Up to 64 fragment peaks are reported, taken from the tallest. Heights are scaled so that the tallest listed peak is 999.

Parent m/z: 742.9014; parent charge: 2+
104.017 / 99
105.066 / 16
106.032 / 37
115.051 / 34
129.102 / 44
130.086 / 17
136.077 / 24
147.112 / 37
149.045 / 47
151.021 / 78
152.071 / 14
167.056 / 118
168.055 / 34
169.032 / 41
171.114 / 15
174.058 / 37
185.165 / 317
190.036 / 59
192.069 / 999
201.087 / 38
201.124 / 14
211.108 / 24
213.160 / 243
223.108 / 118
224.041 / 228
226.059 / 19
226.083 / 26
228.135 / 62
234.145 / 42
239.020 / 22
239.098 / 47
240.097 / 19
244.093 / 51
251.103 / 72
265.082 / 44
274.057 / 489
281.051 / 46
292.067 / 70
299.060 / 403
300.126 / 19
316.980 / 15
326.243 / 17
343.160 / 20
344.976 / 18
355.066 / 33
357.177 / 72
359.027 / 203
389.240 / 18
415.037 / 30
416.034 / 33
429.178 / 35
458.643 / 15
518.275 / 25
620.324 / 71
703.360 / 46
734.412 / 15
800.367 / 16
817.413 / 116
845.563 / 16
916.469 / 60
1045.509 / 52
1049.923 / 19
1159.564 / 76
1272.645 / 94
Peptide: LVLNEVNGQEIEK [99%]
Modified residues: none
Formula: C64H109N17O23
Precursor error: +0.0 ppm
Explained intensity: 24%
Backbone bonds with an ion: 9 of 12
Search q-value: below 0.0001
Protein: L-arabinose isomerase (araA, P94523)
Protein positions: 401-413
Residues whose order the peaks leave open: L1-V2, G8-Q9, I11-E12
Labelled peaks: 185.165 is a(2), 213.160 is b(2), 817.413 is y(7), 1272.645 is y(11), 1159.564 is y(10), 357.177 is int(LNE), 916.469 is y(8), 1045.509 is y(9), 703.360 is y(6), 129.102 is y(1)-18, 147.112 is y(1), 518.275 is y(4), 343.160 is int(NEV), 389.240 is y(3), 326.243 is b(3), 130.086 is y(1)-17, 800.367 is y(7)-17

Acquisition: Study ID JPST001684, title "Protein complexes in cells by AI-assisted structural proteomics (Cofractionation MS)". This one is from Bacillus subtilis subsp. subtilis str. 168. Sample conditions: strain: 168. Protease for the digest: trypsin. Note that the instrument was Q Exactive.